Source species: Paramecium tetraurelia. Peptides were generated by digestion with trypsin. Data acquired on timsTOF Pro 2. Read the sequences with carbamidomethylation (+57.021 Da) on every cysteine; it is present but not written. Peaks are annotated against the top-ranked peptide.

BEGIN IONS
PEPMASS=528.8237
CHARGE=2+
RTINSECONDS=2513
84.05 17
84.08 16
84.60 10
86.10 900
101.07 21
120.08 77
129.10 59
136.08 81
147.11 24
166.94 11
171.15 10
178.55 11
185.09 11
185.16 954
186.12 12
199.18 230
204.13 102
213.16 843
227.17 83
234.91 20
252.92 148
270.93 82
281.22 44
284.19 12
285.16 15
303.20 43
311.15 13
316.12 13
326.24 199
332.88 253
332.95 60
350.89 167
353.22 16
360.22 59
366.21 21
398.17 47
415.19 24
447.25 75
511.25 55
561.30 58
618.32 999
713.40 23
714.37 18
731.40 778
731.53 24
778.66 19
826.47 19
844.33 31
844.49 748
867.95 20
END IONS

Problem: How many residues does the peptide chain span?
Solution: Residues: 11.

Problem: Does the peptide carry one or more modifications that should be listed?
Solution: No, none to report.

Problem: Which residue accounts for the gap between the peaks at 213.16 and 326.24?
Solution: The two peaks differ by 113.08; this matches leucine or isoleucine (L/I), residue mass 113.08.

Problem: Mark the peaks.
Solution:
y1 +K: 147.11
y2 +G: 204.13
y3 +V: 303.20
y4 +G: 360.22
y5 +S: 447.25
y6 +N: 561.30
y7 +G: 618.32
y8 +I: 731.40
y8++: 366.21
y9 +L: 844.49
b2 +VL: 213.16
b3 +L: 326.24
y1-H2O: 129.10
y2-H2O: 186.12
y8-H2O: 713.40
y9-H2O: 826.47
a2: 185.16
internal-LL-CO: 199.18
internal-LL: 227.17
internal-IGN: 285.16
internal-GNSG: 316.12
immonium K-NH3: 84.08
immonium L/I: 86.10

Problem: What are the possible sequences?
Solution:
- VLLIGNSGVGK: 90%

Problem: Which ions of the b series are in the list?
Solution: b2 and b3.